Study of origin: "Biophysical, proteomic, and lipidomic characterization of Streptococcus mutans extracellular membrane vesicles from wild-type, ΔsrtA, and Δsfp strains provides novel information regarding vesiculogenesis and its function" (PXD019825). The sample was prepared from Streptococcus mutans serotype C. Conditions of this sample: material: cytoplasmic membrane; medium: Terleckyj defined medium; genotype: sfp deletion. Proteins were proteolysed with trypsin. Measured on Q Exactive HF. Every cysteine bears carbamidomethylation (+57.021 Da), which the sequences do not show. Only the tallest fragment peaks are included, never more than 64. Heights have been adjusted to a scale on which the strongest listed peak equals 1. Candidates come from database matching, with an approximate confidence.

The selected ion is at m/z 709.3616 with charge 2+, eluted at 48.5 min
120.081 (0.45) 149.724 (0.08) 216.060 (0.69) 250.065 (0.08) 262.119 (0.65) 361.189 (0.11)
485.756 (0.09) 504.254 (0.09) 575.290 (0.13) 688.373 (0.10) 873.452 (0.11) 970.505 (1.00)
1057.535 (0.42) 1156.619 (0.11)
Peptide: FNVSPGQLASGNAR (99%)
Modifications: none
Molecular formula: C60H96N20O20
Calculated mass: 1416.7110 Da
Share of listed intensity explained: 77%
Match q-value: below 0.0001
Source protein: CDP-archaeol synthase (IGS65_000770, A0AAX1K2P5)
Protein positions: 124-137
Organism: Streptococcus mutans
Precursor neutral mass: 1416.709 Da
Residues whose order the peaks leave open: F1-N2, G6-Q7, S10-R14
What each peak is:
504.25	y5
575.29	y6
688.37	y7
873.45	y9
970.51	y10
485.76	y10(2+)
1057.54	y11
262.12	b2
361.19	b3
120.08	imm F